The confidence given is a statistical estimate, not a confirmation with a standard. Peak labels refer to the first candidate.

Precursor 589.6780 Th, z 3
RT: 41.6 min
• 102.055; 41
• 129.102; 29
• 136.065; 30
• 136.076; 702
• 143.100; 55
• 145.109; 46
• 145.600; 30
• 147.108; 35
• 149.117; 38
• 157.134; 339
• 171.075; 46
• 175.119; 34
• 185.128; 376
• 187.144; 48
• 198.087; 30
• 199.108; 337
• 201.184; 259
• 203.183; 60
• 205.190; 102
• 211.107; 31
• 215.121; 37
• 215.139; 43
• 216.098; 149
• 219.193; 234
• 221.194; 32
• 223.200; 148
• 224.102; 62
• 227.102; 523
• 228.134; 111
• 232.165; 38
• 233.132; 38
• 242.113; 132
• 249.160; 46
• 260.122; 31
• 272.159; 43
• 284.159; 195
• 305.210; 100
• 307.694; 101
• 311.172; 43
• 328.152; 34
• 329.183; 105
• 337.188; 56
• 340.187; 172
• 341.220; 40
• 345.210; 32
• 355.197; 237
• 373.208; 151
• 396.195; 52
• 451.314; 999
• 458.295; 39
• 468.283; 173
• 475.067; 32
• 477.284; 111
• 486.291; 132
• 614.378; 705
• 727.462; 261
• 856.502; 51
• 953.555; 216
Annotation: immonium E at 102.055, immonium Y at 136.076, a2 at 157.134, b2 at 185.128, int(TI-CO) at 187.144, int(NT-H2O) at 198.087, int(TP) at 199.108, int(TI) at 215.139, int(NT) at 216.098, int(PE) at 227.102, int(LN) at 228.134, int(AST-H2O) at 242.113, int(AST) at 260.122, b3 at 272.159, cleaved tag at 305.210, y2^2+ at 307.694, int(LNT-H2O) at 311.172, int(LNT) at 329.183, int(PEL) at 340.187, a4 at 345.210, b4-H2O at 355.197, b4 at 373.208, y1 at 451.314, a5 at 458.295, b5-H2O at 468.283, y5^2+ at 477.284, b5 at 486.291, y2 at 614.378, y3 at 727.462, y4 at 856.502, y5 at 953.555
Candidate: IASTILNTPELYK[+304.2054]
Conf.: 99%
Modifications: an iTRAQ 8-plex tag on K13
Theoretical neutral mass: 1766.0133 Da
Precursor error: -0.6 ppm
Share of listed intensity explained: 78%
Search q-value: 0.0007
Taxon: Ctenopharyngodon idella
Precursor neutral mass: 1766.012 Da
Stretches of unproven order: I1-A2, L6-T8

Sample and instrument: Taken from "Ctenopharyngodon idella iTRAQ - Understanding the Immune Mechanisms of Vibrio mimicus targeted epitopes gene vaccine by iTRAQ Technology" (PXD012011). Derived from Ctenopharyngodon idella. Grass carp were immunised with a targeted-epitope gene vaccine against Vibrio mimicus and the host proteome was compared with a control using iTRAQ labelling. The samples were the same as those used for RNA sequencing. The peptides result from digestion with trypsin. Measurements were performed with Q Exactive as the instrument.